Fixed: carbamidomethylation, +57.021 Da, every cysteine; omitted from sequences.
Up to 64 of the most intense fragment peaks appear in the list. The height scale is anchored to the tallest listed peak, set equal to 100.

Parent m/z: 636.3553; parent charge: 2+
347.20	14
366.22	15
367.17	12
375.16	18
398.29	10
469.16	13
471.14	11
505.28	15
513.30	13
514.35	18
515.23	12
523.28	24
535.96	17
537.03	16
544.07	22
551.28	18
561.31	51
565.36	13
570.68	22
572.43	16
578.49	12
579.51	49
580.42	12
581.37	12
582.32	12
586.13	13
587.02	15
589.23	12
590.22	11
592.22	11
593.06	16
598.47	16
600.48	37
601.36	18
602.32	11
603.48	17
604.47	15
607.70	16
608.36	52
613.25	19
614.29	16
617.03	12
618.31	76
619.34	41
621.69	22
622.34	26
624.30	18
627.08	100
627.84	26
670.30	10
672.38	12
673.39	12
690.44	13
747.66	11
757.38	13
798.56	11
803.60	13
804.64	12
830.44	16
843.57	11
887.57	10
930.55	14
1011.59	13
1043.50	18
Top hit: GLISAFTIAHEL - 99%
Formula: C59H94N14O17; Mass error: +3.1 ppm; Matched intensity: 17%; Cleavages seen: 6 of 11; Cleavage: one end was not made by the enzyme; Order not shown by the fragments: G1-A5, E11-L12
Marked peaks:
398.29 y3
469.16 y4
582.32 y5
589.23 b6
627.08 precursor-H2O 2+
672.38 b7-H2O
690.44 b7
803.60 b8
830.44 y7
1011.59 b10

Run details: Sample details: run type: standard; material: synthetic tryptic peptide pool. How were the spectra acquired? On Orbitrap Fusion ETD, using CID. Expect fragment mass errors of up to 0.5 m/z. The peptides are synthetic standards.